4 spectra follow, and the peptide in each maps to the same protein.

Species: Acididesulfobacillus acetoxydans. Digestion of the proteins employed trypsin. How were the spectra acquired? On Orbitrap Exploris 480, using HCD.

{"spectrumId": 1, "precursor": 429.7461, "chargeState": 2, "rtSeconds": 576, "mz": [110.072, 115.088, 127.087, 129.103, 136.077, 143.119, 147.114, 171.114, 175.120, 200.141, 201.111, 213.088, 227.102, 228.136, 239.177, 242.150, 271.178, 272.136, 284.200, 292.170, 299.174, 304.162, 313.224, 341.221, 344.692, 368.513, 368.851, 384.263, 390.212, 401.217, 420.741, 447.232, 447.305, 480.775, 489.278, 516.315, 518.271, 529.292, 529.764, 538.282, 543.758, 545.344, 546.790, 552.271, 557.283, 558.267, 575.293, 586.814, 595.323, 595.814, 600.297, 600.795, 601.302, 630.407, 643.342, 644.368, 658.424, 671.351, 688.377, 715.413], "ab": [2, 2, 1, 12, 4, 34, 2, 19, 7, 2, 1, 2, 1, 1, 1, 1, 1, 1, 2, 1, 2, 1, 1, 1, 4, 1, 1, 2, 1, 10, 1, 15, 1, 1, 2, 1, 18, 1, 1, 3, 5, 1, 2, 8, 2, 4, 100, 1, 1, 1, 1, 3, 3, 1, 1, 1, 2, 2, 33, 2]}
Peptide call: GIIGAGTNR, probability 0.99
Matched peaks: {"575.293": "y6", "143.119": "a2", "688.377": "y7", "171.114": "b2", "518.271": "y5", "447.232": "y4", "175.120": "y1", "344.692": "y7^2", "558.267": "y6-NH3", "671.351": "y7-NH3", "284.200": "b3", "557.283": "y6-H2O", "299.174": "internal-IGAG", "420.741": "prec-H2O^2", "390.212": "y3", "272.136": "y2-NH3", "341.221": "b4", "242.150": "internal-IGA", "313.224": "a4"}

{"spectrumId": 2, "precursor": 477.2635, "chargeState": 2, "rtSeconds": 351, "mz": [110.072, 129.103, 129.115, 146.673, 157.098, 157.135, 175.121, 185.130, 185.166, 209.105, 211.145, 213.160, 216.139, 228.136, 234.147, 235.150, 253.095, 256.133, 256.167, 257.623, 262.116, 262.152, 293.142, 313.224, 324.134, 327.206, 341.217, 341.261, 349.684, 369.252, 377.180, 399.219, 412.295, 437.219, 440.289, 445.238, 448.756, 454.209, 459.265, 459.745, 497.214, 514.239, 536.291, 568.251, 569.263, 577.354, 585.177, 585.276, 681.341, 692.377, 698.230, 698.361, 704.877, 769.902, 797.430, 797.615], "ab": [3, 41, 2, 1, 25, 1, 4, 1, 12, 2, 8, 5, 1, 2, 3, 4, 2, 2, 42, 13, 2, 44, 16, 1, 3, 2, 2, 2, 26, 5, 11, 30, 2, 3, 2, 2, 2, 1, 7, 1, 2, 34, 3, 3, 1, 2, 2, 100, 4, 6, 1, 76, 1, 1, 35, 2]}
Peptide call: GVVIAHDSR, probability 0.99
Matched peaks: {"585.276": "y5", "698.361": "y6", "262.152": "y2", "256.167": "b3", "129.103": "a2", "797.430": "y7", "514.239": "y4", "399.219": "y7^2", "349.684": "y6^2", "157.098": "b2", "293.142": "y5^2", "257.623": "y4^2", "185.166": "internal-VI-CO", "377.180": "y3", "692.377": "b7", "369.252": "b4", "213.160": "internal-VI", "175.121": "y1", "681.341": "y6-NH3", "568.251": "y5-NH3", "324.134": "internal-AHD", "437.219": "internal-IAHD", "110.072": "imm(H)", "129.115": "imm(R)", "209.105": "internal-AH", "448.756": "y8^2", "497.214": "y4-NH3", "577.354": "b6", "253.095": "internal-HD", "412.295": "a5", "440.289": "b5", "157.135": "internal-IA-CO", "185.130": "internal-IA"}

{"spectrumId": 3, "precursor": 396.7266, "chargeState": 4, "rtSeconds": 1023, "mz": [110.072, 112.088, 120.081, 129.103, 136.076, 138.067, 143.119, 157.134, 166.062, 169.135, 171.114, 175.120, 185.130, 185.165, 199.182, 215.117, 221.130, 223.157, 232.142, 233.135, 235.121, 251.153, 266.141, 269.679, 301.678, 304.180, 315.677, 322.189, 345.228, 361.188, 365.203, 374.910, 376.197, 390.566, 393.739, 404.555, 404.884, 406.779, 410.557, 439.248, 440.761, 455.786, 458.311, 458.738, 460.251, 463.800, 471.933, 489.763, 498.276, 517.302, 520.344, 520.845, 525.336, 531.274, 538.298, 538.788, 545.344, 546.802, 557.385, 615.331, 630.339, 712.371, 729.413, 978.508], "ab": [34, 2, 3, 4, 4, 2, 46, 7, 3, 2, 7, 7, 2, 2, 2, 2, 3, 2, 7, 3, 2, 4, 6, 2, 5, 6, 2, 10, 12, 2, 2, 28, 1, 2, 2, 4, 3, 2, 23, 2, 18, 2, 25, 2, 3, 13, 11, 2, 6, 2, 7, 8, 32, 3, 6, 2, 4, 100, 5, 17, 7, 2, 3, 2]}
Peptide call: GLALHPDLLREHGR, probability 0.99
Matched peaks: {"546.802": "y9^2", "143.119": "a2", "110.072": "imm(H)", "410.557": "y10^3", "440.761": "y7^2", "615.331": "y10^2", "471.933": "y12^3", "322.189": "internal-ALH", "157.134": "internal-LA-CO", "175.120": "y1", "232.142": "y2", "171.114": "b2", "498.276": "y8^2", "251.153": "internal-LH", "185.130": "internal-LA", "489.763": "y8-NH3^2", "223.157": "internal-LH-CO", "215.117": "y2-NH3", "978.508": "y8-NH3", "235.121": "internal-HP", "112.088": "imm(R-NH3)"}
Probable co-eluting peptide: M[Oxidation]LNRVVLIGR, charge 3, m/z 396.24; its peaks: y3 345.228, y4 458.311, b4 531.274, b5 630.339, b6 729.413

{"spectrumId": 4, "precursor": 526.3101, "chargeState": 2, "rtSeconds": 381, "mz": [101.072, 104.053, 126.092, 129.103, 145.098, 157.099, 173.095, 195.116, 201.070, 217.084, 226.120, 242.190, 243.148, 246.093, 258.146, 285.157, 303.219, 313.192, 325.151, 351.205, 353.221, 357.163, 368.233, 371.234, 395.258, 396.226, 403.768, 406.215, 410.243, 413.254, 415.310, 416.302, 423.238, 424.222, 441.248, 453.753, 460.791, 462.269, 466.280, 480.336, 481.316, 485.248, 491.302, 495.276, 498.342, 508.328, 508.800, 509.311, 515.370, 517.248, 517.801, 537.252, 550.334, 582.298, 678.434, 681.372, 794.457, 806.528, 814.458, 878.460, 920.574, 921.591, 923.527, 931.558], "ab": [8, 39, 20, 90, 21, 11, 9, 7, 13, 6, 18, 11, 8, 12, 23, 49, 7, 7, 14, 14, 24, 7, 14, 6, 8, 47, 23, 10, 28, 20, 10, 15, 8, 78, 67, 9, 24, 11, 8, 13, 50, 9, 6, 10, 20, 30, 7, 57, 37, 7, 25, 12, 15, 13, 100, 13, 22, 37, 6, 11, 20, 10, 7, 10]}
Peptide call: MNKYVIRK, probability 0.99
Matched peaks: {"678.434": "y5", "129.103": "y1-H2O", "104.053": "imm(M)", "515.370": "y4", "806.528": "y6", "517.801": "prec-NH3^2", "460.791": "y7^2", "403.768": "y6^2", "498.342": "y4-NH3", "920.574": "y7", "416.302": "y3", "537.252": "b4", "246.093": "b2", "395.258": "y6-NH3^2", "357.163": "b3-NH3", "303.219": "y2"}

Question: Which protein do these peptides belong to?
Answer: Phosphoglucomutase (DEACI_2489, A0A8S0X5N7).

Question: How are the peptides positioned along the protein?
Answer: GIIGAGTNR (49-57), MNKYVIRK (58-65), GVVIAHDSR (85-93), GLALHPDLLREHGR (215-228).

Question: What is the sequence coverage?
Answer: 40 of 586 residues, which is 7%.